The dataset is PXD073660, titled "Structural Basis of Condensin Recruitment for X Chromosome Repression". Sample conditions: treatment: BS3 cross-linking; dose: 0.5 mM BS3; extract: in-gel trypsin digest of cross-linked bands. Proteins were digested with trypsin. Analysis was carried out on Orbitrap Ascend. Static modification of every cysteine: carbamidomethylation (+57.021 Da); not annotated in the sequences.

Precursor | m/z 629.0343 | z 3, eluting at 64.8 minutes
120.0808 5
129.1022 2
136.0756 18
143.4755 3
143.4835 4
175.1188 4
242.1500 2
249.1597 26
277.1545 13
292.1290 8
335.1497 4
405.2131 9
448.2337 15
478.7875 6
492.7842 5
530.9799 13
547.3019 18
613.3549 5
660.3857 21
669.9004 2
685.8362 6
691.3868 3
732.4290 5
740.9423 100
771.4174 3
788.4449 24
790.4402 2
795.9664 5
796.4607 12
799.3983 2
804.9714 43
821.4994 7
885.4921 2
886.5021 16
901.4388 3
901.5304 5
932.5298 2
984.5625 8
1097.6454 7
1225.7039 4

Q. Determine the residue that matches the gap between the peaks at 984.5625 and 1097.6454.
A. Subtraction gives 113.0829, which matches the residue mass of leucine or isoleucine (L/I) (113.0841).

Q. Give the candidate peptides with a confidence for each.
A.
1) IYQPLRNVLQLVICR: almost certain, 99%

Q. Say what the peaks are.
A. 136.08 [imm Y]; 175.12 [y_1]; 242.15 [int. LQ]; 249.16 [a_2]; 277.15 [b_2]; 292.13 [int. YQ]; 335.15 [y_2]; 405.21 [b_3]; 448.23 [y_3]; 492.78 [b_8^2]; 547.30 [y_4]; 613.35 [b_10^2]; 660.39 [y_5]; 669.90 [b_11^2]; 732.43 [y_12-17^2]; 740.94 [y_12^2]; 771.42 [y_6-17]; 788.44 [y_6]; 796.46 [y_13-17^2]; 804.97 [y_13^2]; 885.49 [b_7]; 886.50 [y_14^2]; 901.53 [y_7]; 984.56 [b_8]; 1097.65 [b_9]; 1225.70 [b_10]

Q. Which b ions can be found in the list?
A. b2, b3, b7, b8, b9, b10 and b11.